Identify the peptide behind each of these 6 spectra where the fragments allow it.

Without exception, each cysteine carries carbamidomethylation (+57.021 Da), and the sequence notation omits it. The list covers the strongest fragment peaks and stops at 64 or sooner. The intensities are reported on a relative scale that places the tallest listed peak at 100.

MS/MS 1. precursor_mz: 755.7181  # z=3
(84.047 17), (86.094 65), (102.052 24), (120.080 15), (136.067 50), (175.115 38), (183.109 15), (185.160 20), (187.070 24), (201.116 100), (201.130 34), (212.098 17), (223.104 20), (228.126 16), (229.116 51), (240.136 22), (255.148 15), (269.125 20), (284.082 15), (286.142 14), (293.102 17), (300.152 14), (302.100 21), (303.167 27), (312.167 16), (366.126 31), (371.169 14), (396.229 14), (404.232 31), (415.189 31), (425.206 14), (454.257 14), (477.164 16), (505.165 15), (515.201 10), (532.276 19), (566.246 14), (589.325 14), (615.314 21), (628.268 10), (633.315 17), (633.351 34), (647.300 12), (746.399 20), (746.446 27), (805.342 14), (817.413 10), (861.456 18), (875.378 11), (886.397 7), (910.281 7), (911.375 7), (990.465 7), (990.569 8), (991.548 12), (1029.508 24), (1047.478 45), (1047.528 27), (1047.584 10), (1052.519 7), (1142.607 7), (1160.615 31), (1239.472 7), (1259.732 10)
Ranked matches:
* DIESYDAVLVLGEDITQTGAR (tentative, 60%)
What each peak is: 86.094 = imm(L/I), 229.116 = b2, 404.232 = y4, 532.276 = y5, 615.314 = y6-H2O, 861.456 = y8, 875.378 = b8-H2O, 1029.508 = y10-H2O

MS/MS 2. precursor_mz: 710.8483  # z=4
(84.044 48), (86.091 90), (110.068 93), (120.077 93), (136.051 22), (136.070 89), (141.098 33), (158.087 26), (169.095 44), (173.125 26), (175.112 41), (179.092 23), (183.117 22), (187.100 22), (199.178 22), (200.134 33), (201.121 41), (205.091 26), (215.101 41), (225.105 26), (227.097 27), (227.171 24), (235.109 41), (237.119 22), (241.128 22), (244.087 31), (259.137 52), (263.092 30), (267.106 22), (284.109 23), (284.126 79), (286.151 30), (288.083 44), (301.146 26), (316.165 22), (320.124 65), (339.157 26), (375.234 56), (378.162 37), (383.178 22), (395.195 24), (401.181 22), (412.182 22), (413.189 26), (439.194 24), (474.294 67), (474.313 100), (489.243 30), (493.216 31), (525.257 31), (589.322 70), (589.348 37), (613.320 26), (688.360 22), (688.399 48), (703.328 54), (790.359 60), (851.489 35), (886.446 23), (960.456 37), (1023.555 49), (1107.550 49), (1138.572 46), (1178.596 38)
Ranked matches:
* FDGFVHSIGFAPADQLDGDYVDVVTR (fairly confident, 90%)
Residues whose order the peaks leave open: F1-G3, F4-H6, I8-G9, F10-Y20, V24-R26
What each peak is: 84.044 = imm(Q-NH3), 235.109 = a2, 259.137 = y2-NH3, 284.126 = int PAD, 288.083 = int DGD, 316.165 = int FAP, 320.124 = b3, 375.234 = y3, 412.182 = int PADQ, 474.313 = y4, 589.322 = y5, 688.399 = y6, 703.328 = b6, 790.359 = b7, 960.456 = b9, 1178.596 = y22-H2O++

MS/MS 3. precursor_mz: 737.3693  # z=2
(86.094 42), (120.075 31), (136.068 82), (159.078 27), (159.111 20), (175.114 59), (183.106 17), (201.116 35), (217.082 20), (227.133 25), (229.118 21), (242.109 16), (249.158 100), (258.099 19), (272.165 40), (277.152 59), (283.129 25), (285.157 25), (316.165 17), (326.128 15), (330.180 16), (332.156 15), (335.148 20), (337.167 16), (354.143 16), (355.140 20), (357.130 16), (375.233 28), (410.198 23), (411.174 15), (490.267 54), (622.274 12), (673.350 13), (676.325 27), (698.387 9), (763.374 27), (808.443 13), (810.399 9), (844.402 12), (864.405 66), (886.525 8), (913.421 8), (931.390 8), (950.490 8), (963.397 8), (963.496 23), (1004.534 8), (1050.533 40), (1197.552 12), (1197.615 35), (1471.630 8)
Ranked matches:
* YLFSVTSADDSLR (fairly confident, 90%)
Residues whose order the peaks leave open: Y1-L2, F3-V5, T6-S7, A8-D9, S11-R13
What each peak is: 86.094 = imm(L/I), 249.158 = a2, 277.152 = b2, 375.233 = y3, 490.267 = y4, 676.325 = y6, 864.405 = y8, 1197.552 = y11

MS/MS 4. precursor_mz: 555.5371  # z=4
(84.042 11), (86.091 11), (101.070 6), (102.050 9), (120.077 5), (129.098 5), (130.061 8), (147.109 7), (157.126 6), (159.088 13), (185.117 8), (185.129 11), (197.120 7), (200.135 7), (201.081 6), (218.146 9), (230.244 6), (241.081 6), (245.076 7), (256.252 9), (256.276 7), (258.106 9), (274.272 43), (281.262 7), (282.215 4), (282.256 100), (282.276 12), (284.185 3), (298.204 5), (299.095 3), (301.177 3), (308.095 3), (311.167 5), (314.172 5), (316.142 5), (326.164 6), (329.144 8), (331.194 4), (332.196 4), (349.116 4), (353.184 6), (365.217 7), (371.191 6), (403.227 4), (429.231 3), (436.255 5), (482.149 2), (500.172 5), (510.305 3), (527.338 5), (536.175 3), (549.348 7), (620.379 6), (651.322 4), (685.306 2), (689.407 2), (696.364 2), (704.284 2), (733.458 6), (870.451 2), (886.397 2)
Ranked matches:
* LAEQIWEEGSDEVLALAFAK (fairly confident, 90%)
Residues whose order the peaks leave open: L1-A2, Q4-E7, E8-V13, A19-K20
What each peak is: 101.070 = imm(Q), 185.129 = b2, 218.146 = y2, 314.172 = b3, 365.217 = y3, 436.255 = y4, 549.348 = y5, 620.379 = y6, 733.458 = y7, 870.451 = b7

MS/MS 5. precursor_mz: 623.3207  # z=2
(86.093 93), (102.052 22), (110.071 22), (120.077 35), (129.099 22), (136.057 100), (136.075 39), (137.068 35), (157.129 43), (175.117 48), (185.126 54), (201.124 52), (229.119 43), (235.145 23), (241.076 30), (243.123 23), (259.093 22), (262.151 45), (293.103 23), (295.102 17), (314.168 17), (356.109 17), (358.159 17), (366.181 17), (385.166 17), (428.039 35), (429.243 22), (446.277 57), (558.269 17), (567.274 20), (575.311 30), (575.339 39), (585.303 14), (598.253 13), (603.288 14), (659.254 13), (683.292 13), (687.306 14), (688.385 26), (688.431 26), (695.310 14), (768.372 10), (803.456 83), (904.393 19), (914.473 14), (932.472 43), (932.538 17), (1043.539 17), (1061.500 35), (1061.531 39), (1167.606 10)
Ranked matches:
* ALEEDLEAISR (confident, 99%)
Protein match: UPF0229 protein KPN78578_11640 (KPN78578_11640, A6T7Q4)
Location: 190-200
Residues whose order the peaks leave open: A1-L2, E4-D5, A8-I9
What each peak is: 86.093 = imm(L/I), 157.129 = a2, 175.117 = y1, 185.126 = b2, 262.151 = y2, 314.168 = b3, 358.159 = int EDL, 429.243 = y4-NH3, 446.277 = y4, 575.311 = y5, 688.385 = y6, 914.473 = y8-H2O, 932.472 = y8, 1061.500 = y9

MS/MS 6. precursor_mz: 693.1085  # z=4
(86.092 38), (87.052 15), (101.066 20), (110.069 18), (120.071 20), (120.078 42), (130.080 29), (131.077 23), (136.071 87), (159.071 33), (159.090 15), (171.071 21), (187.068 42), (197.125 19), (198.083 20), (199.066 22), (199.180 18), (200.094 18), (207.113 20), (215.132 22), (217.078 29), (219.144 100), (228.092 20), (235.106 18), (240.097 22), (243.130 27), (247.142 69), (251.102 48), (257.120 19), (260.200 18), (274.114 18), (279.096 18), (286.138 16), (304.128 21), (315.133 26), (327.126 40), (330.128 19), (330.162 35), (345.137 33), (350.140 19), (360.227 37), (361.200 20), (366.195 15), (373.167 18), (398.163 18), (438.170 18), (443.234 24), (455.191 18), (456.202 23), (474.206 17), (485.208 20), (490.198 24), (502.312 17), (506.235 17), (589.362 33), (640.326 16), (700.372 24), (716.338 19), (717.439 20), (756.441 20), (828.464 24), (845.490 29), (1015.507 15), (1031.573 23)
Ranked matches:
* FVLLTSGANVADYASASADAQQSELLK (tentative, 60%)
What each peak is: 120.078 = imm(F), 247.142 = b2, 260.200 = y2, 360.227 = b3, 589.362 = y5

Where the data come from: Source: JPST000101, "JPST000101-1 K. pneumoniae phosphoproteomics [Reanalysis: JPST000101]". The sample material stems from Klebsiella pneumoniae. Sample conditions: extract: phosphopeptide enrichment. The enzyme used for digestion was trypsin. What were the spectra measured on? TripleTOF 5600.